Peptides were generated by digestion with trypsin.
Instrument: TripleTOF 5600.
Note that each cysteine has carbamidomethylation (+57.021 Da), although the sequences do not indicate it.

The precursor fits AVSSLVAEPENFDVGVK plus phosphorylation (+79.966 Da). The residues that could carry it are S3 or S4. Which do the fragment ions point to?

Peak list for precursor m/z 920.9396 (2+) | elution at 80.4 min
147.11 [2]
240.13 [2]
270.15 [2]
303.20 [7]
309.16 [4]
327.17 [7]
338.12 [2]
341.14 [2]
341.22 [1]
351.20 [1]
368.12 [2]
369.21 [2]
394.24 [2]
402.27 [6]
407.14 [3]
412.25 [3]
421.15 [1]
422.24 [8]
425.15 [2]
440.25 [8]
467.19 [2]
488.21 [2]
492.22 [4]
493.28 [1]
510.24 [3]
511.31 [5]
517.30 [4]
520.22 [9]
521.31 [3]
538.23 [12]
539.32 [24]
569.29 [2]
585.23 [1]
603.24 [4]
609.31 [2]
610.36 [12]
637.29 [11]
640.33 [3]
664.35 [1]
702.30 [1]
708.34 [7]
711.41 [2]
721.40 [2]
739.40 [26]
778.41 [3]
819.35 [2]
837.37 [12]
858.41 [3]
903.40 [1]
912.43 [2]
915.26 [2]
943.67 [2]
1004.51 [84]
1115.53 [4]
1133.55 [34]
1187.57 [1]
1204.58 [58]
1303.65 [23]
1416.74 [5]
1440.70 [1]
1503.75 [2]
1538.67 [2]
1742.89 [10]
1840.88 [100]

The assignment to S3 agrees with b3 at 338.12 and y14 at 1503.75, while the assignment to S4 does not. S3 is the site: AVS(ph)SLVAEPENFDVGVK.

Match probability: 95%
Labelled peaks: y1 = 147.11 | b3-H3PO4 = 240.13 | y3 = 303.20 | b4-H3PO4 = 327.17 | b3 = 338.12 | y4 = 402.27 | b4 = 425.15 | b5-H3PO4 = 440.25 | int VS(ph)SL = 467.19 | int PENF = 488.21 | a5 = 510.24 | y5 = 517.30 | b5-H2O = 520.22 | b5 = 538.23 | b6-H3PO4 = 539.32 | int PENFD = 603.24 | b7-H3PO4 = 610.36 | b6 = 637.29 | b7 = 708.34 | b8-H3PO4 = 739.40 | y7 = 778.41 | b8-H2O = 819.35 | b8 = 837.37 | p-NH3++ = 912.43 | y9 = 1004.51 | y10-H2O = 1115.53 | y10 = 1133.55 | y11-NH3 = 1187.57 | y11 = 1204.58 | y12 = 1303.65 | y13 = 1416.74 | b14-H3PO4 = 1440.70 | y14 = 1503.75 | b14 = 1538.67 | p = 1840.88